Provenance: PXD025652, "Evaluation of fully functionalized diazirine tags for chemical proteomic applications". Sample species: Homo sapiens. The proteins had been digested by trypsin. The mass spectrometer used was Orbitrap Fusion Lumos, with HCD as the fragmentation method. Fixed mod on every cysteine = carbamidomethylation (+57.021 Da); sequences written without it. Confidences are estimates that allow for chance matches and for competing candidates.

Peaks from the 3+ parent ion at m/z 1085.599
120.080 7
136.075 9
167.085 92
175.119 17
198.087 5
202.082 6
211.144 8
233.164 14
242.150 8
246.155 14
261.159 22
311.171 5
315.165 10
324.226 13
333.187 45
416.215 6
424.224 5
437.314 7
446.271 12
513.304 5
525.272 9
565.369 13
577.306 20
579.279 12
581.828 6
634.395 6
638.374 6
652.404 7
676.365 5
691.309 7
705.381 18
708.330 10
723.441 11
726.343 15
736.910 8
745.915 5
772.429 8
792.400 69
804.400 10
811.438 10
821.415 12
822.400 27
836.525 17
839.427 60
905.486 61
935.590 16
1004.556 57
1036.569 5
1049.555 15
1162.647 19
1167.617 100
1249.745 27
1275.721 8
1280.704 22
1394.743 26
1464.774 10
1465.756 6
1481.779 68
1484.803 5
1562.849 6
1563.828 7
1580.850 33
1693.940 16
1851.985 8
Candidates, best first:
* LFYTSNIPIILQSALVSNLYVISQMLSAR [confident, 99%]
Modifications: none
Formula: C150H244N36O42S
Calculated monoisotopic mass: 3253.7785 Da
Share of listed intensity explained: 75%
From protein: Protein transport protein Sec61 subunit alpha isoform 1 (SEC61A1, P61619)
Observed mass: 3253.775 Da
Residues the ladder does not order: L1-F2, S5-N6, P8-I9, S13-A14, S23-Q24
Marked peaks:
120.080	immonium F
136.075	immonium Y
175.119	y1
202.082	int SN
211.144	int IP
233.164	a2
242.150	int LQ
246.155	y2
261.159	b2
315.165	int SNI
324.226	int IPI
333.187	y3
416.215	int TSNI
424.224	b3
437.314	int IPII
446.271	y4
525.272	b4
565.369	int PIILQ
577.306	y5
652.404	int PIILQS
708.330	b6-H2O
726.343	b6
792.400	y7
811.438	a7
821.415	b7-H2O
822.400	b7-NH3
839.427	b7
905.486	y8
1004.556	y9
1049.555	b9
1162.647	b10
1167.617	y10
1275.721	b11
1280.704	y11
1394.743	y12
1481.779	y13
1562.849	y14-H2O
1563.828	y14-NH3
1580.850	y14
1693.940	y15
1851.985	y17